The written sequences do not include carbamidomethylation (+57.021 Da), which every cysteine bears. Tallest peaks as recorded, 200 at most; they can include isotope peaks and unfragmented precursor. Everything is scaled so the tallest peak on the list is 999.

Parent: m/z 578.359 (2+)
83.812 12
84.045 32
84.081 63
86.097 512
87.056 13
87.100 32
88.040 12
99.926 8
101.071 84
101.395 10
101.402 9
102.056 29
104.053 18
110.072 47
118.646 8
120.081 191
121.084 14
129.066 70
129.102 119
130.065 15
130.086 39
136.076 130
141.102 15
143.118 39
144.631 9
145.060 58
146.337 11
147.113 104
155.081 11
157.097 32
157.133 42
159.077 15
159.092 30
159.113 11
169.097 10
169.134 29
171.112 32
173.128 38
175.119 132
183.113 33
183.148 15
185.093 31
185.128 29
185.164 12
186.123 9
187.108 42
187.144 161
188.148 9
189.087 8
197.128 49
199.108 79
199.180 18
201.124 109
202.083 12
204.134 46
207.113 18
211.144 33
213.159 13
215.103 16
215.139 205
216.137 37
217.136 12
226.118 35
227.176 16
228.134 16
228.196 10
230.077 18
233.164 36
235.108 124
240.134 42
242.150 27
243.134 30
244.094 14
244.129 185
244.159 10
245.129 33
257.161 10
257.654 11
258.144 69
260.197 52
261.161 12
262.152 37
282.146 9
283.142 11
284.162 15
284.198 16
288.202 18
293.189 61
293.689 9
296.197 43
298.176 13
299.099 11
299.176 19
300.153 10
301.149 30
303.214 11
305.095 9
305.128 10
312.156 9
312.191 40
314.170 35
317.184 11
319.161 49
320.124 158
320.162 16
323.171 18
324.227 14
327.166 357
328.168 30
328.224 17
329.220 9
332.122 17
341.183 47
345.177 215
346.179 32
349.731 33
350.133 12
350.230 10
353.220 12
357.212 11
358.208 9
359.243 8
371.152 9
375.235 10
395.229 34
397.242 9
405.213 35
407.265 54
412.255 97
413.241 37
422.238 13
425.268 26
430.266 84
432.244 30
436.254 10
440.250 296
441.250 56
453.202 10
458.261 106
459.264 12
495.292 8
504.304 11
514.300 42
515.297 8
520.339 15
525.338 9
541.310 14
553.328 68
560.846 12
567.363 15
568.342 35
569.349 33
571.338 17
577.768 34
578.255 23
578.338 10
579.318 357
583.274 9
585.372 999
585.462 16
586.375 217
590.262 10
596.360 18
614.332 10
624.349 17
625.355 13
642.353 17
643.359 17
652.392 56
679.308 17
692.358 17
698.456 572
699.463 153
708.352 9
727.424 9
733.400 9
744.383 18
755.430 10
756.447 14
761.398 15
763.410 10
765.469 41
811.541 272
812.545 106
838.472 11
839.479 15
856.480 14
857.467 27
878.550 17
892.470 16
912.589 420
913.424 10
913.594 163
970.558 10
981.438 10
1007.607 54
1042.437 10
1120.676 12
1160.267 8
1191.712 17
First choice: SGVTIIPLLSR
Certainty: high
Modified residues: none
Molecular formula: C52H94N14O15
Cleavages seen: 8 of 10
Protein match: Malate dehydrogenase, mitochondrial (PSYICH_LOCUS1346, A0A9P0CJV0)
Protein positions: 200-210
Organism: Psylliodes chrysocephalus
Residues whose order the peaks leave open: S1-G2, P7-L8
Peaks accounted for: {"86.097": "imm(L/I)", "87.100": "imm(L/I) M+1", "129.102": "int(GV-CO)", "145.060": "b2", "157.097": "int(GV)", "173.128": "int(VT-CO)", "175.119": "y1", "183.113": "int(VT-H2O)", "183.148": "int(IP-CO)", "187.144": "int(TI-CO)", "188.148": "int(TI-CO) M+1", "197.128": "int(TI-H2O)", "199.180": "int(II-CO)", "201.124": "int(VT)", "211.144": "int(IP)", "215.139": "int(TI)", "216.137": "a3", "226.118": "b3-H2O", "227.176": "int(II)", "240.134": "int(GVT-H2O)", "244.129": "b3", "258.144": "int(GVT)", "262.152": "y2", "293.189": "y5++", "293.689": "y5++ M+1", "317.184": "a4", "324.227": "int(IIP)", "327.166": "b4-H2O", "328.168": "b4-H2O M+1", "328.224": "int(TII)", "345.177": "b4", "346.179": "b4 M+1", "349.731": "y6++", "350.230": "y6++ M+1", "358.208": "y3-NH3", "375.235": "y3", "430.266": "a5", "440.250": "b5-H2O", "441.250": "b5-H2O M+1", "458.261": "b5", "459.264": "b5 M+1", "567.363": "y5-H2O", "568.342": "y5-NH3", "585.372": "y5", "586.375": "y5 M+1", "698.456": "y6", "699.463": "y6 M+1", "811.541": "y7", "812.545": "y7 M+1", "912.589": "y8", "913.594": "y8 M+1"}

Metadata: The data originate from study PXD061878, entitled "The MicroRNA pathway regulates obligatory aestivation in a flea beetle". The sample analysed here came from Psylliodes chrysocephalus. Sample details: material: whole body, adult females (pool of 4). The protease here was trypsin. Mass spectrometer Q Exactive, fragmentation HCD.